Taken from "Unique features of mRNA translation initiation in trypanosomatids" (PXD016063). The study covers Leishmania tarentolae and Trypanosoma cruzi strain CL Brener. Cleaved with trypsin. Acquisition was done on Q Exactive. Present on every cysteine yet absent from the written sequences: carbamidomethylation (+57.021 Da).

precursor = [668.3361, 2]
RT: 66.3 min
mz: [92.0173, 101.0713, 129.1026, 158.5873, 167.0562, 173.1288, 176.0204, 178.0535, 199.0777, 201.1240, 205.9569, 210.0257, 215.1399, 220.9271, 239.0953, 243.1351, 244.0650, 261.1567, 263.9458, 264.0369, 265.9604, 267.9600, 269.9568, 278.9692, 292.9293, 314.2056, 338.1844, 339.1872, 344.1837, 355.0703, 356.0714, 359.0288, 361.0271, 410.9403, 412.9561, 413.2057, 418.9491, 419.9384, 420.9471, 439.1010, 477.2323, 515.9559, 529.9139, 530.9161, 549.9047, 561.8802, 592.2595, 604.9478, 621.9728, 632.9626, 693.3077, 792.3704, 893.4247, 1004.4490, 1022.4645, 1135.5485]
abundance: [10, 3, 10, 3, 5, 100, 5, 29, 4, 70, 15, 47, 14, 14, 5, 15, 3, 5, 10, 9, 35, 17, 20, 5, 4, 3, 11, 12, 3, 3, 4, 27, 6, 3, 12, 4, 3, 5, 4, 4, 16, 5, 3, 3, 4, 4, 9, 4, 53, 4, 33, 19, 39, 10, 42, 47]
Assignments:
| m/z | ion |
|---|---|
| 261.1567 | y2 |
| 477.2323 | y4 |
| 592.2595 | y5 |
| 693.3077 | y6 |
| 792.3704 | y7 |
| 893.4247 | y8 |
| 1022.4645 | y9 |
| 1135.5485 | y10 |
| 201.1240 | b2 |
| 314.2056 | b3 |
| 129.1026 | y1-H2O |
| 1004.4490 | y9-H2O |
| 173.1288 | a2 |
| 215.1399 | int. IE-CO |
| 243.1351 | int. IE |
| 344.1837 | int. IET |
Possible sequences: {"TVIETVTDSENK": "confident, 99%"}
Modifications: none; Chemical formula: C55H94N14O24; Theoretical neutral mass: 1334.6565 Da; Intensity explained: 51%; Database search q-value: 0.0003; From protein: RRM domain-containing protein (Tc00.1047053508689.20, Q4CUG4); Location: 45-56; Organism: Trypanosoma cruzi; Order not shown by the fragments: T1-V2, S9-E10, N11-K12